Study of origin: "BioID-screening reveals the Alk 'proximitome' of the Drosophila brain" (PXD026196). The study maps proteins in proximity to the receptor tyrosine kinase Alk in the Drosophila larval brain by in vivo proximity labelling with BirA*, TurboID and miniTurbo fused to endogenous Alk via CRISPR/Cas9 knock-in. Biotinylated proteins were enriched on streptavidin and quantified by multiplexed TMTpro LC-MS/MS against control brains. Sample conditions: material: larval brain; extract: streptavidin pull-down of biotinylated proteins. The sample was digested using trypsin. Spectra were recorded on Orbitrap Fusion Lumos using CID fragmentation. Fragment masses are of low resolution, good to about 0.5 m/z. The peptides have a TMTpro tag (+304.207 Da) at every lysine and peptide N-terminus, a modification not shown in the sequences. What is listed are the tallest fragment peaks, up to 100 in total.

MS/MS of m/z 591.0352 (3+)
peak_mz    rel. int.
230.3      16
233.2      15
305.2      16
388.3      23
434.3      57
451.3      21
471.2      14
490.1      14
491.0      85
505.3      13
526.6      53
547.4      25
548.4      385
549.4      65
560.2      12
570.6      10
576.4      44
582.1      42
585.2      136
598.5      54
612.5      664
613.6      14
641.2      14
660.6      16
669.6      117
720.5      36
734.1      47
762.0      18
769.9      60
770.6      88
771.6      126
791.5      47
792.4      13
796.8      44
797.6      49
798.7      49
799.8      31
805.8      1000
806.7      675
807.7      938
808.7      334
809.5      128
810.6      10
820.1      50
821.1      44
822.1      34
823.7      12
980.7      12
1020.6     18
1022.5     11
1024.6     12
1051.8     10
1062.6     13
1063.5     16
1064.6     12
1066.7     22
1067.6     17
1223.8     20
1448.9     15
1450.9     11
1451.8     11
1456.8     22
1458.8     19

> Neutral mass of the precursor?
From (m/z − 1.00728) × 3 we get 1770.084 Da.

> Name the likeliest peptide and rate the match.
EGTQAKPK - 98%

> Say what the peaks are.
434.3 = b1; 451.3 = y1; 491.0 = y3(2+); 526.6 = y4(2+); 548.4 = y2; 549.4 = y2 13C; 585.2 = p-H2O(3+); 612.5 = b6(2+); 669.6 = y7(2+); 720.5 = b4; 791.5 = b5; 792.4 = b5 13C

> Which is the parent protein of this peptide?
Large ribosomal subunit protein eL37A (RpL37-1, Q9VXX8), residues 80 to 87.